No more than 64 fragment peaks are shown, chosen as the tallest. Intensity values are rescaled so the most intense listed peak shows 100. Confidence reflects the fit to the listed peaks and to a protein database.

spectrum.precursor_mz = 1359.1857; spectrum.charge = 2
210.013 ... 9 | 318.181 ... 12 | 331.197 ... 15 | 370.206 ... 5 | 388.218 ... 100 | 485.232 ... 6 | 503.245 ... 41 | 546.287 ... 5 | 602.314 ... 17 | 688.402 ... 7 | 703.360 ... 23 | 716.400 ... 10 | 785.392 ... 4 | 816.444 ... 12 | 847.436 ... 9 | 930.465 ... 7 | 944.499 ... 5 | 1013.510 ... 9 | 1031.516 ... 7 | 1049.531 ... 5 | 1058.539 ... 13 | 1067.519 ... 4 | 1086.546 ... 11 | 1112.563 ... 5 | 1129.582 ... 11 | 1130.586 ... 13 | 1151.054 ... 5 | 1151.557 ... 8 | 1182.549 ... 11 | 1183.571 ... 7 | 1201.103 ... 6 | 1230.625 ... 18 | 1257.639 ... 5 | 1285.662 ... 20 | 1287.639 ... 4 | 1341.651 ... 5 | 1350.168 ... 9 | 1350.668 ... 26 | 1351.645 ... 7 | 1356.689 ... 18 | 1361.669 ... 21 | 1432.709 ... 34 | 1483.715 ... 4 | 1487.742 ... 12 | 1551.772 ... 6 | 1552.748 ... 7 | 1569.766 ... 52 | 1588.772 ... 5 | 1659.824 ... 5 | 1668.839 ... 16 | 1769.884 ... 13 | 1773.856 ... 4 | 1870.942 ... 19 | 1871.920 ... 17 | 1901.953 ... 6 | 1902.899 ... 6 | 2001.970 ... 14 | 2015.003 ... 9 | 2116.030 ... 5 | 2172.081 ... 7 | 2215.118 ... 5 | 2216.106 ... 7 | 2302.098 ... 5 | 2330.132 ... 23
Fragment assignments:
y3 +PSK 331.197
y4 +G 388.218
y5 +D 503.245
y6 +V 602.314
y7 +T 703.360
y8 +L 816.444
y9 +Q 944.499
y10 +N 1058.539
y11 +A 1129.582
y12 +T 1230.625
y13 +M 1361.669
y14 +A 1432.709
y15 +H 1569.766
y15(2+) 785.392
y16 +V 1668.839
y17 +T 1769.884
y18 +T 1870.942
y19 +M 2001.970
y21 +GL 2172.081
y21(2+) 1086.546
y22(2+) +E 1151.054
b3 +FGI 318.181
b5 +VE 546.287
b7 +GL 716.400
b8 +M 847.436
b10 +TT 1049.531
b12 +VH 1285.662
b13 +A 1356.689
b14 +M 1487.742
b15 +T 1588.772
b16 +A 1659.824
b17 +N 1773.856
b18 +Q 1901.953
b19 +L 2015.003
b20 +T 2116.030
b21 +V 2215.118
b22 +D 2330.132
y4-H2O 370.206
y5-H2O 485.232
y11-NH3 1112.563
y15-H2O 1551.772
y15-NH3 1552.748
b9-H2O 930.465
b10-H2O 1031.516
b11-H2O 1130.586
a7 688.402
precursor-H2O(2+) 1350.168
precursor-NH3(2+) 1350.668
y22(2+) iso1 1151.557
b21 iso1 2216.106
Proposed sequence: FGIVEGLMTTVHAMTANQLTVDGPSK
Est. probability: 0.99
Lower-ranked matches: none in contention
Elemental formula: C118H193N31O38S2
Mass error: +0.2 ppm
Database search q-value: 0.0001
Source protein: Glyceraldehyde-3-phosphate dehydrogenase (TGGT1_289690, S7UQ54)

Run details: Derived from Toxoplasma gondii GT1. Experimental condition: material: tachyzoites. Proteins were proteolysed with trypsin. Instrument | Q Exactive.